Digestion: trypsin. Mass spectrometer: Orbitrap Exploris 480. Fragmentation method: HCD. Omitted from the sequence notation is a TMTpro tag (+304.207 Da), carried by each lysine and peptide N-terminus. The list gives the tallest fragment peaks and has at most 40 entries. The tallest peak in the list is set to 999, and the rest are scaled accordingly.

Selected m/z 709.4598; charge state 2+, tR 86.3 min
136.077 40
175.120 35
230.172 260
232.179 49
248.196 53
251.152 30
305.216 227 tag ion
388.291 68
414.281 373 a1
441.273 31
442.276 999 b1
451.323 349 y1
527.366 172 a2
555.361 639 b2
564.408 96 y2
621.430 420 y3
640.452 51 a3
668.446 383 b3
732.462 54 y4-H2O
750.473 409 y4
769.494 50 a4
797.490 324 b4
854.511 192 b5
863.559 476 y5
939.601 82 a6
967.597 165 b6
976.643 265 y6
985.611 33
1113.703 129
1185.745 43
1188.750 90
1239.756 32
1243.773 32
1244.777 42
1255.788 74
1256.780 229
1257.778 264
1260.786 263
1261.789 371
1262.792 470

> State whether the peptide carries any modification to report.
No modifications to list.

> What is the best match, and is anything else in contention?
* HIIEGLK, probability 99%

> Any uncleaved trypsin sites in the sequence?
No site was missed.

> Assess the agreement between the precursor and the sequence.
Calculation gives m/z 709.4548, hence an error of +7.1 ppm.

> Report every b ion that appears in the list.
b1, b2, b3, b4, b5 and b6.

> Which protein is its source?
Voltage-gated potassium channel subunit beta-1 (Kcnab1, P63143), residues 169 to 175 (other genes whose proteins hold it: 1).